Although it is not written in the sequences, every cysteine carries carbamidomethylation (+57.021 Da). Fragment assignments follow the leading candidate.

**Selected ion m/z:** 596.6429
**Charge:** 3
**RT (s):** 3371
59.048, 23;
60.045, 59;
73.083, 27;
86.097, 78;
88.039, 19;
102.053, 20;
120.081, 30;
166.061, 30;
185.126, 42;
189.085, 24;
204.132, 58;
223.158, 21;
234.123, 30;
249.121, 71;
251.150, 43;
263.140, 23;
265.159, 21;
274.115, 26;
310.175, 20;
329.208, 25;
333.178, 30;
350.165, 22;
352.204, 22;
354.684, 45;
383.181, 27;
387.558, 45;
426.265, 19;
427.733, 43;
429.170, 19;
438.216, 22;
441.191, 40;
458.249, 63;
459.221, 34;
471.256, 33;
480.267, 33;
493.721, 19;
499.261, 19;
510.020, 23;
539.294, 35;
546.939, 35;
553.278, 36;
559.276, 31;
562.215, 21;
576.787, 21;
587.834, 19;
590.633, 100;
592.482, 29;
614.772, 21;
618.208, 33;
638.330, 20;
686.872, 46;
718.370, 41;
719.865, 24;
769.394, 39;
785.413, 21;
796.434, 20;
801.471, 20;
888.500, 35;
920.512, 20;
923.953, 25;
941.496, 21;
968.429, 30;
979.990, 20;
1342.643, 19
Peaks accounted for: imm S (60.045), imm L/I (86.097), imm F (120.081), a2 (223.158), b2 (251.150), y2 (310.175), b3 (352.204), b4 (499.261), y9++ (553.278), precursor-H2O+++ (590.633), y13++ (769.394)
Peptide: IHTFIATSPIHMEYK - 0.90
PTMs: none
Elemental formula: C83H126N20O22S
Error: -0.4 ppm
Intensity explained: 23%
Backbone bonds with an ion: 5 of 14
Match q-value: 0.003
Observed mass: 1786.907 Da
Residues the ladder does not order: I1-H2, I5-A6, T7-E13, Y14-K15

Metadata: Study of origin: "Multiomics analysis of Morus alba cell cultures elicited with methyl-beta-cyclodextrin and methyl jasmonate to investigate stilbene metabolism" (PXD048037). The biological material was derived from Morus alba. Sample conditions: material: suspension culture cells; extract: total protein, phenol extraction, tryptic digest; treatment: control (unelicited); time: 72 h. Proteolysis: trypsin. Peptides were fragmented with CID and the spectra were recorded on 6550 iFunnel Q-TOF LC/MS.